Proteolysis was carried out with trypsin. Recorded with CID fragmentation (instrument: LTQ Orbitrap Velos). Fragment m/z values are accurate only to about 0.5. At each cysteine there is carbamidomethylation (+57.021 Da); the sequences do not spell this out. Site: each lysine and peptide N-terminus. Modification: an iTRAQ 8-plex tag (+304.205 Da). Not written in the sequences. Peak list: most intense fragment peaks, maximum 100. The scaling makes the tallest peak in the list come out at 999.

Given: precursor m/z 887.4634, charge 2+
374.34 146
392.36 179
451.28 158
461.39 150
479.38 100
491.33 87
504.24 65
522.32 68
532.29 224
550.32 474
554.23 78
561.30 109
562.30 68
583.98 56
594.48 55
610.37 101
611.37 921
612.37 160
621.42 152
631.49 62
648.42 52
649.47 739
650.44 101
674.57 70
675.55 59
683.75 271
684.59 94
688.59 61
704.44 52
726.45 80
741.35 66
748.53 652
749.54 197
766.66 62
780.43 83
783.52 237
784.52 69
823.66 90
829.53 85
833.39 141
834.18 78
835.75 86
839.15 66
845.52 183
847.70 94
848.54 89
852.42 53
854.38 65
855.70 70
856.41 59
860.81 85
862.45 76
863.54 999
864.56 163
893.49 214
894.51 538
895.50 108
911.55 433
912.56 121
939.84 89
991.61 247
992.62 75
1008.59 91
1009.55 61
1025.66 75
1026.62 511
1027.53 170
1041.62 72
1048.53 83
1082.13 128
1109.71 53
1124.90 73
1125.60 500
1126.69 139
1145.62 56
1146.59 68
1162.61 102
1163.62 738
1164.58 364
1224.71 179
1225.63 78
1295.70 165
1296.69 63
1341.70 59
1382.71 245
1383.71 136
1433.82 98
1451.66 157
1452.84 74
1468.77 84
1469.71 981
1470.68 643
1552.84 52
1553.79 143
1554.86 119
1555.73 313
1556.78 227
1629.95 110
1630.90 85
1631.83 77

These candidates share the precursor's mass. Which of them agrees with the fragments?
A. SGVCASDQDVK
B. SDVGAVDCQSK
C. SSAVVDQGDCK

SSAVVDQGDCK, option C. Matches (b and y ions) = 6 for A, 4 for B and 20 for C.

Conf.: very strong, 99%
Identified fragments: 392.36 -> b1+; 451.28 -> a2+ or y1+; 461.39 -> b2-H2O+; 479.38 -> b2+; 522.32 -> a3+; 532.29 -> b3-H2O+; 550.32 -> b3+; 594.48 -> y2-NH3+; 611.37 -> y2+; 612.37 -> y2+ 13C; 621.42 -> a4+; 631.49 -> b4-H2O+; 648.42 -> y9++; 649.47 -> b4+; 650.44 -> b4+ 13C; 726.45 -> y3+; 748.53 -> b5+; 749.54 -> b5+ 13C; 783.52 -> y4+; 784.52 -> y4+ 13C; 845.52 -> b6-H2O+; 863.54 -> b6+; 864.56 -> b6+ 13C; 893.49 -> y5-H2O+; 894.51 -> y5-NH3+; 895.50 -> y5-NH3+ 13C; 911.55 -> y5+; 912.56 -> y5+ 13C; 991.61 -> b7+; 992.62 -> b7+ 13C; 1008.59 -> y6-H2O+; 1026.62 -> y6+; 1027.53 -> y6+ 13C; 1048.53 -> b8+; 1125.60 -> y7+; 1126.69 -> y7+ 13C; 1145.62 -> b9-H2O+; 1146.59 -> b9-NH3+; 1163.62 -> b9+; 1164.58 -> b9+ 13C; 1224.71 -> y8+; 1225.63 -> y8+ 13C; 1295.70 -> y9+; 1296.69 -> y9+ 13C; 1382.71 -> y10+; 1383.71 -> y10+ 13C